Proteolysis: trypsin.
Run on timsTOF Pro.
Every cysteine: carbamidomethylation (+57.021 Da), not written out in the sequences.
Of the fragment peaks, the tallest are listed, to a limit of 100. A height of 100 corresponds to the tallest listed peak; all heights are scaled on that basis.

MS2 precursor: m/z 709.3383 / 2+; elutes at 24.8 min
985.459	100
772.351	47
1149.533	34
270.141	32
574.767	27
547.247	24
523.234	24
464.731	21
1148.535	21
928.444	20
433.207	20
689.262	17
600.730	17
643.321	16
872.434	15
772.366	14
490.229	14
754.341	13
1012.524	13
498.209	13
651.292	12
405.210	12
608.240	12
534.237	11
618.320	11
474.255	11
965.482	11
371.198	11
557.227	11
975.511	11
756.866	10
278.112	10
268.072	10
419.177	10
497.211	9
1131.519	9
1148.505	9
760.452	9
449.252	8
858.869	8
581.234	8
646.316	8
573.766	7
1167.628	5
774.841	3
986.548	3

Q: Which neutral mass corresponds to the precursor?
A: 1416.662 Da = 2 × (m/z − 1.00728).

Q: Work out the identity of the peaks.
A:
y3 +HSK: 371.198
y7: 643.321
y8 +E: 772.351
y10 +GV: 928.444
y10^2+: 464.731
y11 +G: 985.459
y12 +Y: 1148.535
y12^2+: 574.767
b3 +(ac)-GAV: 270.141
b4 +Y: 433.207
b5 +G: 490.229
b6 +G: 547.247
b7 +V: 646.316
y8-H2O: 754.341
y12-NH3: 1131.519
a4: 405.210
a7: 618.320
internal YGG: 278.112

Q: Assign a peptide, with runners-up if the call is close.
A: (ac)-GAVYGGVEGGGTHSK
Confidence in the match: 0.99

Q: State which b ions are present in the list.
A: b3, b4, b5, b6 and b7.